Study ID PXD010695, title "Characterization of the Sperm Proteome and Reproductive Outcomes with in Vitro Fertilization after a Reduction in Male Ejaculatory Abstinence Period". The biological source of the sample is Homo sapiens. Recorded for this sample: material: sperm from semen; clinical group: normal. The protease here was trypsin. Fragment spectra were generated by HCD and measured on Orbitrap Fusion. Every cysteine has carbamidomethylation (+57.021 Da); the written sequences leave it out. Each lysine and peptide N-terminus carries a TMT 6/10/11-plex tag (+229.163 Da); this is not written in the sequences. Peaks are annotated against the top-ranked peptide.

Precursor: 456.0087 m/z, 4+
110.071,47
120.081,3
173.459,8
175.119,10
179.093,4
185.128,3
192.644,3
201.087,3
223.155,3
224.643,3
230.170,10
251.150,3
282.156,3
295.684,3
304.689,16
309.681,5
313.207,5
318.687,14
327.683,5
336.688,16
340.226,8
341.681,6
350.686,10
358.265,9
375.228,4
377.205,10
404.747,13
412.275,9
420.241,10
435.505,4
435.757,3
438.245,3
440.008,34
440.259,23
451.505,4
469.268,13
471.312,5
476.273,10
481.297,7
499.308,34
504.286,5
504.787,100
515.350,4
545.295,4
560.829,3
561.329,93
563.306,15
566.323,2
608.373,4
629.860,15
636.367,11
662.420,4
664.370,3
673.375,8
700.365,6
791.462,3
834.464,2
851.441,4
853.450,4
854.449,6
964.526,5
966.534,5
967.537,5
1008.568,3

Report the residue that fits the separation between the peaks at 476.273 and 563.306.
Between the peaks lies a gap of 87.033, matching serine (S), for which the residue mass is 87.032.

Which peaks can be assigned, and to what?
y1 +R: 175.119
y3(2+) +FK: 340.226
y4(2+) +E: 404.747
y5(2+) +E: 469.268
y6 +A: 1008.568
y6(2+): 504.787
y7(2+) +L: 561.329
y8(2+) +H: 629.860
y8(3+): 420.241
y9(2+) +S: 673.375
b1 +M(+15.99): 377.205
b2 +V: 476.273
b3 +S: 563.306
b4 +H: 700.365
b4(2+): 350.686
y2-17: 515.350
y3-17: 662.420
y4-17: 791.462
y9-18(2+): 664.370
b2-64: 412.275
b3-64: 499.308
b3-18: 545.295
b4-64: 636.367
b4-18(2+): 341.681
parent-64(4+): 440.008
parent-18(4+): 451.505
int. LA: 185.128
int. AE: 201.087
int. HL-28: 223.155
int. HL: 251.150
immonium H: 110.071
immonium F: 120.081
tag ion: 230.170
parent-64(4+) iso1: 440.259

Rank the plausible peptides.
M(+15.99)VSHLAEEFKR (99%)